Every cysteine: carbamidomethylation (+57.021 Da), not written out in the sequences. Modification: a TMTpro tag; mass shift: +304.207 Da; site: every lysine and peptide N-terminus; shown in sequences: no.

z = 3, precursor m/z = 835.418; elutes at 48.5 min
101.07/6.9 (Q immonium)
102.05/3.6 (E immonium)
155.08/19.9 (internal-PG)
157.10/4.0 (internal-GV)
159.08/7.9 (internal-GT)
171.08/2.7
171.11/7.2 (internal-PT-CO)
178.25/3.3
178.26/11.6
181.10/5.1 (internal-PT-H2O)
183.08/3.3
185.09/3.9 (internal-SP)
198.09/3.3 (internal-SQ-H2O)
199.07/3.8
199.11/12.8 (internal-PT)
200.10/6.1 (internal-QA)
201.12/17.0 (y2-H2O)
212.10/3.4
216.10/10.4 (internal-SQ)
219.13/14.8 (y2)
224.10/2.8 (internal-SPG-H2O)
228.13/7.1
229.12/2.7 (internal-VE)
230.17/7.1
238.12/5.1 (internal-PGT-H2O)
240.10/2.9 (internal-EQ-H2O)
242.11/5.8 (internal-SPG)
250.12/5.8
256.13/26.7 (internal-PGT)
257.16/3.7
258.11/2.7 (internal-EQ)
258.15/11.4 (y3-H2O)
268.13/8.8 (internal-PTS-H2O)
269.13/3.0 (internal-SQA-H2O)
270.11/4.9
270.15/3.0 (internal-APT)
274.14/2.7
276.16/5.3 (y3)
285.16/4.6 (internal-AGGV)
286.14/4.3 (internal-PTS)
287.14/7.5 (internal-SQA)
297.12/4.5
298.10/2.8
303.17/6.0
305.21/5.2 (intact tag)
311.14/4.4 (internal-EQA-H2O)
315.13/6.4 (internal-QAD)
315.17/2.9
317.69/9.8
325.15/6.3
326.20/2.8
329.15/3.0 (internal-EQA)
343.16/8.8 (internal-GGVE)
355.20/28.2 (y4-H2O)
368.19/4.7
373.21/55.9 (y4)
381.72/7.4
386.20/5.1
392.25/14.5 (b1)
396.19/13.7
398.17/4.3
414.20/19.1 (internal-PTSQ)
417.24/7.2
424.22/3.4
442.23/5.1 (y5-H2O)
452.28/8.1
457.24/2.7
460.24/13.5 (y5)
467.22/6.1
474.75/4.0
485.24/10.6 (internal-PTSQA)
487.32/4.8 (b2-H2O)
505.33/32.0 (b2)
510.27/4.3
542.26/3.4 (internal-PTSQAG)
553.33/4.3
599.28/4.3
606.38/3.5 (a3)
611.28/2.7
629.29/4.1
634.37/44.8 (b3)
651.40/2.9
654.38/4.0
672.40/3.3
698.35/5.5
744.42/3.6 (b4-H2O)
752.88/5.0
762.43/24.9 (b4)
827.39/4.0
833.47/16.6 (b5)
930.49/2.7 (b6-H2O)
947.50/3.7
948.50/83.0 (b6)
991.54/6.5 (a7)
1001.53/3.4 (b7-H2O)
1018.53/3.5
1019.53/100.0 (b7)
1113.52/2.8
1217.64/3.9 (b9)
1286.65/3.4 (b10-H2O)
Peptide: SLEQADAPTSQAGGVEAQSPGTV
Posterior probability: 0.99
Share of listed intensity explained: 77%; Backbone bonds with an ion: 12 of 22; Species: Mus musculus; Neutral mass: 2503.232 Da; Residues whose order the peaks leave open: P8-T9, S10-Q18, T22-V23

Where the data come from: Source organism: Mus musculus. The sample: material: heart. Digestion protease: trypsin. Fragment spectra were generated by HCD and measured on Orbitrap Fusion Lumos.